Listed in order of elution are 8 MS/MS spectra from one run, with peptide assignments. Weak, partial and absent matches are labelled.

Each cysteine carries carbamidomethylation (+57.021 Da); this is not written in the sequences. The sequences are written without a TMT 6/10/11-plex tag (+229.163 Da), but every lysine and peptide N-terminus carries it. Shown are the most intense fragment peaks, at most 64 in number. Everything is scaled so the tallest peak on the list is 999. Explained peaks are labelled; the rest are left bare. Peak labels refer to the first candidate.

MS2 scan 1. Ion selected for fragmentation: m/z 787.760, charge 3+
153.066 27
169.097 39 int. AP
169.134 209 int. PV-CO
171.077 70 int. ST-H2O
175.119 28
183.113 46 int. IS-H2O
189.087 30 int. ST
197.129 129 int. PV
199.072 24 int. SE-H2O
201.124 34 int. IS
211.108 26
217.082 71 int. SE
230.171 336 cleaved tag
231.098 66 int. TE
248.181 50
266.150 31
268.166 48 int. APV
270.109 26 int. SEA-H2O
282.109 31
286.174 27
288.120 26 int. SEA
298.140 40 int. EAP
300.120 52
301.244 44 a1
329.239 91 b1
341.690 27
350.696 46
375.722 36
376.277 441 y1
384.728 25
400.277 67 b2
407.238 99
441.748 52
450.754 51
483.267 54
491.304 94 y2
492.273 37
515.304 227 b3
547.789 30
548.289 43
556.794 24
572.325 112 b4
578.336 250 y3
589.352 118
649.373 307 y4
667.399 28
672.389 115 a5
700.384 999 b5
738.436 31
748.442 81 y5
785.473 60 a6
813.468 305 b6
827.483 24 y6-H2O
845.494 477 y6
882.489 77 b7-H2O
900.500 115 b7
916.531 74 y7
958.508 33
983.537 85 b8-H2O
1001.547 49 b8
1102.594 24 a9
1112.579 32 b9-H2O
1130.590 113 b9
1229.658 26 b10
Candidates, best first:
#1 VADGQISTEVSEAPVASDK - very high, 99%

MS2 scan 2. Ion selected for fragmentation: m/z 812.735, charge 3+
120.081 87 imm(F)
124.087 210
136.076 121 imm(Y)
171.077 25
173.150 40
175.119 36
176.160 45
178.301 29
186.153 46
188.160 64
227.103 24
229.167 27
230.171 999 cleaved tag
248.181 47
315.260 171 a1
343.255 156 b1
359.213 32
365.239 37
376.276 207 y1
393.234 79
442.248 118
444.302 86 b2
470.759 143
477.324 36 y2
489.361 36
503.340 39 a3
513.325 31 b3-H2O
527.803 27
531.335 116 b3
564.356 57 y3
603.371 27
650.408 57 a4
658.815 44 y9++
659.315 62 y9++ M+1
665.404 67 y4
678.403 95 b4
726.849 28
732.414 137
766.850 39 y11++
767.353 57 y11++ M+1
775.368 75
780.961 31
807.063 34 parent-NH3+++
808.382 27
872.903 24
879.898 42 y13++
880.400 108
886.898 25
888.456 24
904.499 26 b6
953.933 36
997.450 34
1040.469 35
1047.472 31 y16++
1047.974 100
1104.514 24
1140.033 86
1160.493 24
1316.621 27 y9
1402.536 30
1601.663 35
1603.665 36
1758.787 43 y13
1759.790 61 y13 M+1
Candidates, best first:
#1 ITSFPESESYSYETSTK with a sodium ion in place of a proton (+21.982 Da); the site is not settled - high, 90%

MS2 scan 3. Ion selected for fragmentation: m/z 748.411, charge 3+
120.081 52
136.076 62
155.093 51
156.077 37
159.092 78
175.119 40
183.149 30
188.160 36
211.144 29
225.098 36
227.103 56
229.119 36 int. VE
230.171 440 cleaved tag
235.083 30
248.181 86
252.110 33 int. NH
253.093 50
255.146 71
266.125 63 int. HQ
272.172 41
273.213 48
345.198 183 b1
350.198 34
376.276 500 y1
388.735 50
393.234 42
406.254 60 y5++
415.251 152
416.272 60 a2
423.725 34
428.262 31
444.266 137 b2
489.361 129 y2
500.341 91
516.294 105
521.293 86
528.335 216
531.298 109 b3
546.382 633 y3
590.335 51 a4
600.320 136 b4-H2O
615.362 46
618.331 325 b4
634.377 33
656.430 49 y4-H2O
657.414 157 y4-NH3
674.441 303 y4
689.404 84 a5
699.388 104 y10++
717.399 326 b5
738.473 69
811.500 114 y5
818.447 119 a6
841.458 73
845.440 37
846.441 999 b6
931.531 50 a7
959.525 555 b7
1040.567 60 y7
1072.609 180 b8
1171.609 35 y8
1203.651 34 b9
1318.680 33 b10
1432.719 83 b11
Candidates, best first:
#1 DVSSVELLMN[Deamidated]NHQGIK - moderate, 75%
#2 DVSSVELLMNN[Deamidated]HQGIK - very low, 25%

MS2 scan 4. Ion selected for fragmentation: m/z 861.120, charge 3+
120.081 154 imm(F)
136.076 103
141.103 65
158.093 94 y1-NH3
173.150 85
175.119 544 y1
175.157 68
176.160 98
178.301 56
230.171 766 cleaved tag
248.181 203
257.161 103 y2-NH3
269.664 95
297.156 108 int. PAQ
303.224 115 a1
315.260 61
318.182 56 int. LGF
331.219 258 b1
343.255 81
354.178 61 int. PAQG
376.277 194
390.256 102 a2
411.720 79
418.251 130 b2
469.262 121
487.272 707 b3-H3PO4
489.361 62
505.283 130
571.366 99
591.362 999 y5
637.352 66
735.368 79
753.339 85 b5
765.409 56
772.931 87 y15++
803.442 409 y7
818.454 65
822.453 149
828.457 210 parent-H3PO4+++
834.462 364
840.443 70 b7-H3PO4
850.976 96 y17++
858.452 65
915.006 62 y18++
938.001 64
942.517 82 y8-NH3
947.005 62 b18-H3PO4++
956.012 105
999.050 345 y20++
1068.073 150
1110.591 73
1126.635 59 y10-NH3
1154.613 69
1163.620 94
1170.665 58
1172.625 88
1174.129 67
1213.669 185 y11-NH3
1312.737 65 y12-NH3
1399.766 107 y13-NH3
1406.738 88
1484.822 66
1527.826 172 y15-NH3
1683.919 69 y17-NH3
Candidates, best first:
#1 TSS[Phospho]PAQGVGASVSALRPDLGFVR - very high, 98%

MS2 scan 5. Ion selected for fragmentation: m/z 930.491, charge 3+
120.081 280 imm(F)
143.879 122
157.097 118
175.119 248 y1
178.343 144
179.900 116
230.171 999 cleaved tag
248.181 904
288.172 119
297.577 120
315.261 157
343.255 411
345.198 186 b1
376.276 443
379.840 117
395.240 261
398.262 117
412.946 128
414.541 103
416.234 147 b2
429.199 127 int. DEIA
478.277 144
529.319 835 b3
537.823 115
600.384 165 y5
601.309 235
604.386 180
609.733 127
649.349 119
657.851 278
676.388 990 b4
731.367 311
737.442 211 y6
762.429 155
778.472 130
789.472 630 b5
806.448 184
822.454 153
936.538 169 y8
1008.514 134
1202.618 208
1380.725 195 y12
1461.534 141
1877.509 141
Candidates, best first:
#1 DAIFIM[Oxidation]TSNVASDEIAQHALQLR via the M+1 peak - high, 85%

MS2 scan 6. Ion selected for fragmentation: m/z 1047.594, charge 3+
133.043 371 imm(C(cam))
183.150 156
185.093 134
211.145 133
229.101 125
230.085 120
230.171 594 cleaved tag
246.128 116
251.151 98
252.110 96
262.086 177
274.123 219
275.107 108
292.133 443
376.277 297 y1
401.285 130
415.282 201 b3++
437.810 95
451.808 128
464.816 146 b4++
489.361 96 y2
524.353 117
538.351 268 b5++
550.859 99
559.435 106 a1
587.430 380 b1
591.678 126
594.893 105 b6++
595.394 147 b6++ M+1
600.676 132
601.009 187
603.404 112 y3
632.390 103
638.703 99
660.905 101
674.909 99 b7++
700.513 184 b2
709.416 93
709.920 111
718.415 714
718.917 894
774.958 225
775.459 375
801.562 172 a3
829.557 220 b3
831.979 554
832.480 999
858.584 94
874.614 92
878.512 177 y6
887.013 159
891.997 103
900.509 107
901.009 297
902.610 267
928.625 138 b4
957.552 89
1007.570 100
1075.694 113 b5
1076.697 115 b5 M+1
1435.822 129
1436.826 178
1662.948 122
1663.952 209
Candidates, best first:
#1 KLEVFLCCATQPIIESSTNIK via the M+2 peak - very high, 99%

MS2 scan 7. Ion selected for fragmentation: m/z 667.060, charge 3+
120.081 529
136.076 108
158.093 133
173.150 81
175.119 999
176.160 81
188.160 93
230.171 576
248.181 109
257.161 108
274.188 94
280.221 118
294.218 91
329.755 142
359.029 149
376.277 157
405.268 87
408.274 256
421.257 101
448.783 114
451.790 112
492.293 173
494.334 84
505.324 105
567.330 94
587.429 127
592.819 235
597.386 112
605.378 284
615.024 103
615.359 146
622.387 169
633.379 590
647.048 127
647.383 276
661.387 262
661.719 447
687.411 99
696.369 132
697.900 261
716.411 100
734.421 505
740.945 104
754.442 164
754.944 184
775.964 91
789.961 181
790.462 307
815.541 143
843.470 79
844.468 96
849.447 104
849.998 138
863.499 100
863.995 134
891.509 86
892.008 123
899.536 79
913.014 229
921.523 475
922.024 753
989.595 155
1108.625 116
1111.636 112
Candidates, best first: no confident match

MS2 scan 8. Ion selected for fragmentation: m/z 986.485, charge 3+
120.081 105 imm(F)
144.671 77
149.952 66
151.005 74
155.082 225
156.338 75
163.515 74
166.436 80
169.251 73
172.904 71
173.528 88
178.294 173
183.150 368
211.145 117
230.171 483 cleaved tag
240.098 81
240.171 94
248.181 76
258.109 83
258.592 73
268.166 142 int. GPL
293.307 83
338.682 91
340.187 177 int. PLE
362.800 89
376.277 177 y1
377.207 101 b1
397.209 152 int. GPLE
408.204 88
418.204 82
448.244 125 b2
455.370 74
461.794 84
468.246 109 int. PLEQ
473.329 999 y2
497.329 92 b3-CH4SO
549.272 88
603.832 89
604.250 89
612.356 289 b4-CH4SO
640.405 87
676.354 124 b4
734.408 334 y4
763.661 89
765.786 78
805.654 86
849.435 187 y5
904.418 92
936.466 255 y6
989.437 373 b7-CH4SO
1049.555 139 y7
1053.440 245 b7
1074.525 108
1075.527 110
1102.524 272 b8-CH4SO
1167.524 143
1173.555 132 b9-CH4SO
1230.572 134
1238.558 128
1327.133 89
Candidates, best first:
#1 M[Oxidation]ALDCCGIAGPLEQFISDTCPK - high, 90%

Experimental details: The sample comes from Mus musculus. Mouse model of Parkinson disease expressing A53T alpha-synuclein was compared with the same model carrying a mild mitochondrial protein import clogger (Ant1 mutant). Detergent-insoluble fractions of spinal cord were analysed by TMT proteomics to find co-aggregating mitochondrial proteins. Experimental condition: material: spinal cord, Triton X-100 insoluble fraction; extract: 0.5% Triton X-100 insoluble fraction. Enzymatic digestion was performed using trypsin. Spectra from Orbitrap Fusion Lumos.